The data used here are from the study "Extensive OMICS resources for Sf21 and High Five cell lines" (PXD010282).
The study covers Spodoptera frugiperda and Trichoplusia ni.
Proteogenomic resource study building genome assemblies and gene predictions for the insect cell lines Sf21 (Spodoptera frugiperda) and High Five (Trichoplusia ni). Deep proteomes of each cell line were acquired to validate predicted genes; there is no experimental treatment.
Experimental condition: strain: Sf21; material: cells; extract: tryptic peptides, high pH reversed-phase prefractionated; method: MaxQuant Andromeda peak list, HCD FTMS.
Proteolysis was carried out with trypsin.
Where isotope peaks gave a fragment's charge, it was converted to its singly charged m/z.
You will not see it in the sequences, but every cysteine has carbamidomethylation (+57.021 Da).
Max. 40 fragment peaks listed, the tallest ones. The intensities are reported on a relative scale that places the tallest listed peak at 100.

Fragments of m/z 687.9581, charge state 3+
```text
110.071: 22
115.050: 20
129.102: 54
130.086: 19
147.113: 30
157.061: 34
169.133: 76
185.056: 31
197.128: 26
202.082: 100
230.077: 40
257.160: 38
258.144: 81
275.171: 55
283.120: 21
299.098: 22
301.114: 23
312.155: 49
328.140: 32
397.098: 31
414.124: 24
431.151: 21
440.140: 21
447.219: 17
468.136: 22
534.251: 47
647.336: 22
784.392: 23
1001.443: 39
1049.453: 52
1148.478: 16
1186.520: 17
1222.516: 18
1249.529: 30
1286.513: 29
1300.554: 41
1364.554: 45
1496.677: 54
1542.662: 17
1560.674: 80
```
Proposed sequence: SNNDAPVDTM[+15.9949]GCHLSGDQK 99%
Modified residues: oxidation on M10
Theoretical neutral mass: 2060.8528 Da
Precursor mass error: -0.1 ppm
Share of listed intensity explained: 79%
Cleavages seen: 13 of 18
Precursor neutral mass: 2060.852 Da
Order not fixed by the main ion series: S1-N2, N3-D4, P6-V7, G11-C12, G16-D17
Assignments:
| m/z | ion |
|---|---|
| 110.071 | imm. H |
| 129.102 | y1-H2O |
| 130.086 | y1-NH3 |
| 147.113 | y1 |
| 169.133 | PV-CO internal |
| 185.056 | b2-NH3 |
| 197.128 | PV internal |
| 202.082 | b2 |
| 230.077 | ND internal |
| 257.160 | y2-H2O |
| 258.144 | y2-NH3 |
| 275.171 | y2 |
| 299.098 | b3-NH3 |
| 301.114 | NDA internal |
| 312.155 | PVD internal |
| 414.124 | b4-NH3 |
| 431.151 | b4 |
| 447.219 | y4 |
| 534.251 | y5 |
| 647.336 | y6 |
| 784.392 | y7 |
| 1001.443 | y9 |
| 1148.478 | y10 |
| 1249.529 | y11 |
| 1300.554 | y12-CH4SO |
| 1364.554 | y12 |
| 1496.677 | y14-CH4SO |
| 1542.662 | y14-H2O |
| 1560.674 | y14 |